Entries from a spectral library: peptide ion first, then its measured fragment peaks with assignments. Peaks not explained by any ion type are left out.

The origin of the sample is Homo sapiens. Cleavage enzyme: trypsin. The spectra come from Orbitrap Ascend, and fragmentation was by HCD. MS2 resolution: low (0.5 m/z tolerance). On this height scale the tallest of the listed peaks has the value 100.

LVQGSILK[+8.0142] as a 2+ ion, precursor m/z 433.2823
137.11 [20] "y1-H2O"
155.12 [19] "y1"
185.14 [100] "a2"
213.14 [14] "b2"
250.21 [5] "y2-H2O"
268.18 [22] "y2"
318.22 [11] "y6-H2O 2+"
323.14 [11] "b3-H2O"
341.18 [23] "b3"
376.76 [2] "y7 2+"
381.29 [9] "y3"
450.28 [2] "y4-H2O"
467.32 [4] "b5-H2O"
525.34 [49] "y5"
526.47 [2] "y5 isotope"
636.42 [69] "y6-NH3"
653.47 [89] "y6"
654.60 [2] "y6 isotope"
752.55 [33] "y7"
Posterior probability: 0.99

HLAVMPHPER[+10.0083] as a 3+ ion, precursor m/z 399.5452
167.09 [26] "y1-H2O"
185.10 [81] "y1"
223.13 [33] "a2"
251.07 [42] "b2"
304.16 [23] "b3-H2O"
323.27 [25] "y5 2+"
411.17 [100] "y3"
421.26 [40] "b4"
548.27 [24] "y4"
552.29 [37] "b5"
631.35 [39] "b6-H2O"
645.36 [76] "y5"
776.37 [20] "y6"
Posterior probability: 0.99

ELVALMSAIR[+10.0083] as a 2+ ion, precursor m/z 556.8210
185.15 [19] "y1"
215.08 [45] "a2"
225.11 [8] "b2-H2O"
243.12 [28] "b2"
298.14 [3] "y2"
324.11 [24] "b3-H2O"
342.12 [9] "b3"
369.22 [7] "y3"
385.25 [2] "a4"
395.19 [16] "b4-H2O"
413.20 [4] "b4"
456.30 [30] "y4"
508.32 [3] "b5-H2O"
569.36 [4] "y5-H2O"
587.37 [67] "y5"
588.19 [4] "y5 isotope"
682.43 [3] "y6-H2O"
700.47 [66] "y6"
701.50 [3] "y6 isotope"
753.53 [3] "y7-H2O"
771.50 [100] "y7"
870.61 [56] "y8"
871.55 [3] "y8 isotope"
Posterior probability: 0.99

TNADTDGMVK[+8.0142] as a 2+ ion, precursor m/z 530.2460
137.11 [22] "y1-H2O"
155.11 [25] "y1"
188.11 [9] "a2"
198.12 [9] "b2-H2O"
199.13 [10] "b2-NH3"
216.03 [36] "b2"
254.16 [19] "y2"
287.14 [10] "b3"
385.15 [16] "b4-NH3 or y3"
442.25 [26] "y4"
485.25 [8] "b5-H2O"
486.24 [22] "b5-NH3"
487.43 [9] "b5-NH3 isotope"
521.37 [11] "prec-H2O 2+"
557.29 [30] "y5"
658.33 [58] "y6"
773.41 [57] "y7"
844.44 [100] "y8"
958.41 [11] "y9"
Posterior probability: 0.99

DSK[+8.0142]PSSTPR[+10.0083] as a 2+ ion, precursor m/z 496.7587
203.15 [3] "b2"
321.16 [2] "b3-H2O"
470.36 [4] "y4"
557.34 [6] "y5"
610.39 [6] "b6"
636.41 [4] "y6-H2O"
654.38 [100] "y6"
655.44 [4] "y6 isotope"
694.35 [2] "b7-NH3"
Posterior probability: 0.99

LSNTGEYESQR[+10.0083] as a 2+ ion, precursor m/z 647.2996
136.04 [6] "Imm-Y"
173.02 [9] "a2"
185.10 [11] "y1"
201.02 [6] "b2"
297.22 [6] "b3-H2O"
315.22 [9] "b3"
399.12 [6] "b4-NH3"
400.16 [31] "y3"
416.23 [8] "b4"
490.39 [9] "y8 2+"
512.28 [6] "y4-NH3"
529.27 [23] "y4"
581.89 [14] "y10-H2O 2+"
585.16 [6] "b6-NH3"
602.37 [13] "b6"
692.37 [61] "y5"
748.45 [6] "b7-NH3"
821.34 [34] "y6"
878.40 [100] "y7"
879.30 [6] "y7 isotope"
964.52 [8] "b9-NH3"
979.49 [58] "y8"
1093.56 [36] "y9"
1180.38 [45] "y10"
Posterior probability: 0.99